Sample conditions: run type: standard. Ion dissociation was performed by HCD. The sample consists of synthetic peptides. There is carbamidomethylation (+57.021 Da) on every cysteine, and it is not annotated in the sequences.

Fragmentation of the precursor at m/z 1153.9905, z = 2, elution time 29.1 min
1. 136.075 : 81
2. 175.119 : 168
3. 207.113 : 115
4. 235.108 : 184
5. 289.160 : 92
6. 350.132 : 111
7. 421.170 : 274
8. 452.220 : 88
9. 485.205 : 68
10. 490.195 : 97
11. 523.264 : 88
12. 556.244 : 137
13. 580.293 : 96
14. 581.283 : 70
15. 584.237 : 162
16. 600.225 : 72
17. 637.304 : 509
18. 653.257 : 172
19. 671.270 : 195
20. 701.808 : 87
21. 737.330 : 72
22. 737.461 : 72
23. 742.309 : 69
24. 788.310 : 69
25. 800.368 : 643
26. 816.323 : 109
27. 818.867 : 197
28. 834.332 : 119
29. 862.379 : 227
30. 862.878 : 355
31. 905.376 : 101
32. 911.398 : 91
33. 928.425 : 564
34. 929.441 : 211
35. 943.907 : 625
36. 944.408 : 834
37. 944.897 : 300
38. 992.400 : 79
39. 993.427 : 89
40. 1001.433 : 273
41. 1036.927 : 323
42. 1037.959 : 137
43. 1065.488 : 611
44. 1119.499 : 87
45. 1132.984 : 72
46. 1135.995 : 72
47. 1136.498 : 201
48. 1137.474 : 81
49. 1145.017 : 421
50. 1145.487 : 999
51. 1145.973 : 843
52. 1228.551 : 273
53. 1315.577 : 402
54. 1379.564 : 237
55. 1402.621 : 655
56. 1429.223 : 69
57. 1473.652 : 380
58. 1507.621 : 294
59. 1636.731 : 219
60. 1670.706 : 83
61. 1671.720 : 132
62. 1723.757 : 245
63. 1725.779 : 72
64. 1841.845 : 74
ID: AYADYSYASSYHQYGGAYNR
Confidence: 0.99
Modifications: none
Theoretical neutral mass: 2305.9665 Da
Share of listed intensity explained: 78%
Cleavages seen: 18 of 19
Order not fixed by the main ion series: A1-Y2
Marked peaks:
* 175.119 = y1
* 289.160 = y2
* 452.220 = y3
* 523.264 = y4
* 580.293 = y5
* 637.304 = y6
* 800.368 = y7
* 928.425 = y8
* 1065.488 = y9
* 1228.551 = y10
* 1315.577 = y11
* 1402.621 = y12
* 701.808 = y12 2+
* 1473.652 = y13
* 737.330 = y13 2+
* 1636.731 = y14
* 818.867 = y14 2+
* 1723.757 = y15
* 862.379 = y15 2+
* 943.907 = y16 2+
* 1001.433 = y17 2+
* 1036.927 = y18 2+
* 235.108 = b2
* 421.170 = b4
* 584.237 = b5
* 671.270 = b6
* 834.332 = b7
* 905.376 = b8
* 992.400 = b9
* 1379.564 = b12
* 1507.621 = b13
* 1670.706 = b14
* 911.398 = y8-NH3
* 653.257 = b6-H2O
* 816.323 = b7-H2O
* 207.113 = a2
* 556.244 = a5
* 1145.487 = precursor-NH3 2+
* 485.205 = internal-YSYA
* 136.075 = immonium Y
* 862.878 = y15 2+ isotope
* 944.408 = y16 2+ isotope
* 1671.720 = b14 isotope